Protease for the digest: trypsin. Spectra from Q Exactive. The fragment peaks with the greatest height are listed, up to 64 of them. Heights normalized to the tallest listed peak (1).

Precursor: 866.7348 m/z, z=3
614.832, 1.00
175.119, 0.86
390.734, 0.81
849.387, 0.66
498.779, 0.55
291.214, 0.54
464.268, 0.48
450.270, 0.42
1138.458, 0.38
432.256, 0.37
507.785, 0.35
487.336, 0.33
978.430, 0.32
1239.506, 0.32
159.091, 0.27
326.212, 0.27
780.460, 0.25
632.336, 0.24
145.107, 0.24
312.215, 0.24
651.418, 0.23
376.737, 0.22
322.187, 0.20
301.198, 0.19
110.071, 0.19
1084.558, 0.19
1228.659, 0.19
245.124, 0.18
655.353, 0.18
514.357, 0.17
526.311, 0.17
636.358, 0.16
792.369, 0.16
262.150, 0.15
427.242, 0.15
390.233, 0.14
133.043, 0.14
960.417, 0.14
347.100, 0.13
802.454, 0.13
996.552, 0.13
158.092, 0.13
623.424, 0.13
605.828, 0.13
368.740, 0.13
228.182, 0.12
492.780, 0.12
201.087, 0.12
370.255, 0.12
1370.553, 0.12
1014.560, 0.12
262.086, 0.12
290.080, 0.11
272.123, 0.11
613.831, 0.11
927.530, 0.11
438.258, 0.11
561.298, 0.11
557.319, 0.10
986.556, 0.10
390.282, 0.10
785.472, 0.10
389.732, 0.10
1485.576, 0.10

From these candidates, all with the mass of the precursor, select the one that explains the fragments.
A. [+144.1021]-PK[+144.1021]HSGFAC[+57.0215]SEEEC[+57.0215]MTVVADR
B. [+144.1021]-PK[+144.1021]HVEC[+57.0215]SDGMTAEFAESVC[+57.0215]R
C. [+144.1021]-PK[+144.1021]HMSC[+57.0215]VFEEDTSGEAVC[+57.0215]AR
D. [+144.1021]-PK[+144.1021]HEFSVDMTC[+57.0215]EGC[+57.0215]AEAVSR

Which one? D, [+144.1021]-PK[+144.1021]HEFSVDMTC[+57.0215]EGC[+57.0215]AEAVSR. For the b and y ions, the match counts are 4 for A, 4 for B, 5 for C and 24 for D.

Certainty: very high
Peaks accounted for:
immonium H	110.071
immonium C(cam)	133.043
y1-NH3+	158.092
y1+	175.119
internal AE	201.087
y2-NH3+	245.124
internal TC[+57.0215]	262.086
y2+	262.150
internal AEA	272.123
internal C[+57.0215]E	290.080
b3++	326.212
internal C[+57.0215]EG	347.100
b4++	390.734
y4+	432.256
b5++	464.268
b6-H2O++	498.779
b6++	507.785
b2+	514.357
b7++	557.319
y5+	561.298
b8-H2O++	605.828
b8++	614.832
a3+	623.424
y6+	632.336
b3+	651.418
b4+	780.460
y7+	792.369
y8+	849.387
b5+	927.530
y9-H2O+	960.417
y9+	978.430
b6-H2O+	996.552
b6+	1014.560
y10+	1138.458
b8+	1228.659
y11+	1239.506
y12+	1370.553
y13+	1485.576